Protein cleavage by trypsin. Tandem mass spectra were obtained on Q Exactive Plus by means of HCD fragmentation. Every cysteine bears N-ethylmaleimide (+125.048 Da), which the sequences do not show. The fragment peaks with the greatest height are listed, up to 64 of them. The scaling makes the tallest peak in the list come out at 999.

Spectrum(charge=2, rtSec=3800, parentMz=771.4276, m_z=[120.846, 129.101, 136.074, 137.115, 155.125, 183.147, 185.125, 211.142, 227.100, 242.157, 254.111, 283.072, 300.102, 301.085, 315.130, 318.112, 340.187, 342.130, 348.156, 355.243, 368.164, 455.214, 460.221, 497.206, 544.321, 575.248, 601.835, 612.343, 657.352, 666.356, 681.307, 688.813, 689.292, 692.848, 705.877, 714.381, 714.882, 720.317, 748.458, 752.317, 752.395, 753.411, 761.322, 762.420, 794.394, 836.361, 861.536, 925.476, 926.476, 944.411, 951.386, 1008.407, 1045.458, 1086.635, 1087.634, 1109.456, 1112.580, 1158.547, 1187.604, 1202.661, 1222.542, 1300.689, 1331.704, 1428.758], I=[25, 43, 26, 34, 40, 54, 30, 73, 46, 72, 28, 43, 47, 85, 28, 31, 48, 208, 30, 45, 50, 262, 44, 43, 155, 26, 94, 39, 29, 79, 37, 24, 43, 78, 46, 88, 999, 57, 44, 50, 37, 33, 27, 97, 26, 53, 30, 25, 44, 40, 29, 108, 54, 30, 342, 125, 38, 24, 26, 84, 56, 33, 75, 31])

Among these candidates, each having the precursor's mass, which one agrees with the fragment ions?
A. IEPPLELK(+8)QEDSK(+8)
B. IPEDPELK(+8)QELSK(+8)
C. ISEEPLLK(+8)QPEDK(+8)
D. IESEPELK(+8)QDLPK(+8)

Answer: B
Compare the matched b and y ions: 8 for A, 21 for B, 3 for C and 3 for D.

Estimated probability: 99%
Peak labels:
* 155.125 = y1
* 242.157 = y2
* 355.243 = y3
* 612.343 = y5
* 748.458 = y6
* 861.536 = y7
* 1087.634 = y9
* 544.321 = y9^2
* 1202.661 = y10
* 601.835 = y10^2
* 1331.704 = y11
* 666.356 = y11^2
* 1428.758 = y12
* 714.882 = y12^2
* 211.142 = b2
* 340.187 = b3
* 455.214 = b4
* 681.307 = b6
* 794.394 = b7
* 1187.604 = b10
* 1300.689 = b11
* 657.352 = y11-H2O^2
* 705.877 = y12-H2O^2
* 183.147 = a2
* 762.420 = precursor-H2O^2
* 342.130 = internal-PED